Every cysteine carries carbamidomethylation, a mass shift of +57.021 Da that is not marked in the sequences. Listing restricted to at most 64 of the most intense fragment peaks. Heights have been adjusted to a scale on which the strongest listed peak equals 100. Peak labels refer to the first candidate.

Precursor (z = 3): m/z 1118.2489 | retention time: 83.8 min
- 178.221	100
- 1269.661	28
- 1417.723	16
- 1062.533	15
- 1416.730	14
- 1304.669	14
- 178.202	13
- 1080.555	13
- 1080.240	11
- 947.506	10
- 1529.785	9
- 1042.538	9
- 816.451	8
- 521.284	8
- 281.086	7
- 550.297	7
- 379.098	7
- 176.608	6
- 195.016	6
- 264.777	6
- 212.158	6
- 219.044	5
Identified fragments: y_8+ (816.451); y_9+ +M (947.506); y_10+ +D (1062.533); y_11+ +K[GG] (1304.669); y_12+ +L (1417.723); y_18++ (1042.538); y_26++ (1416.730); y_30+++ (1080.555); b_5+ (521.284); b_13+ (1269.661)
Putative peptide: LAQAHPAGPPTLDPVNDLQLK[GG]DMSVVEGGLR, probability 60%

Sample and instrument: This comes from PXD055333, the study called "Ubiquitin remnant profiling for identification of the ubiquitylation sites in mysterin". The sample was prepared from Homo sapiens. Cleaved with trypsin. Mass spectrometer: Orbitrap Fusion Lumos. Fragmentation method: HCD.